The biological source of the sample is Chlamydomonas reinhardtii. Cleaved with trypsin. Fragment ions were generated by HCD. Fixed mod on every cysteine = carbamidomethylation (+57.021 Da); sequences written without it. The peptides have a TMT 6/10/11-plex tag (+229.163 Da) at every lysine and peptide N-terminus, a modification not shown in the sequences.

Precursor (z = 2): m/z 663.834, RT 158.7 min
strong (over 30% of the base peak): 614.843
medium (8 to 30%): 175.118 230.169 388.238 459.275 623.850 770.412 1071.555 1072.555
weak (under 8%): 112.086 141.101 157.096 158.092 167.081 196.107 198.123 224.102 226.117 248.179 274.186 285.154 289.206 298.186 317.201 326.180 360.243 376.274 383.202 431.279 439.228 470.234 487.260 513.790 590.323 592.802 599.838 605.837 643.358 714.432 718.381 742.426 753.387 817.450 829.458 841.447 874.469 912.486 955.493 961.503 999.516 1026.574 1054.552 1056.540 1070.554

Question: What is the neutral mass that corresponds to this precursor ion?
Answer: With 1.00728 as the proton mass, (m/z − 1.00728) × 2 = 1325.653 Da.

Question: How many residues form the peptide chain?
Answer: It has 11 residues.

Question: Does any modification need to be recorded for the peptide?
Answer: Yes. What should be reported: phosphorylation on S9.

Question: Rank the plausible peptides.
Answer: SAAPSVSGS[+79.9663]VR (prob. 95%) / SAAPSVS[+79.9663]GSVR (prob. 5%)
The peaks do not settle the modification site.

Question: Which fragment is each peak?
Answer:
112.086,imm(R-NH3)
158.092,y1-NH3
175.118,y1
230.169,intact tag
274.186,y2
289.206,a1
317.201,b1
360.243,a2
388.238,b2
431.279,a3
459.275,b3
487.260,y5-H3PO4
614.843,prec-H3PO4^2
643.358,b5
714.432,a6
742.426,b6
770.412,y8-H3PO4
829.458,b7
841.447,y9-H3PO4
912.486,y10-H3PO4
955.493,b9-H3PO4

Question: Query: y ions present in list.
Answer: y1 and y2.

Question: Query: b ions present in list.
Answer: b1, b2, b3, b5, b6 and b7.

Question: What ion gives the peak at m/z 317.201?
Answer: The peak at m/z 317.201 is b1: the first residue (S), charge 1+.

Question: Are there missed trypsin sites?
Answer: Count: 0.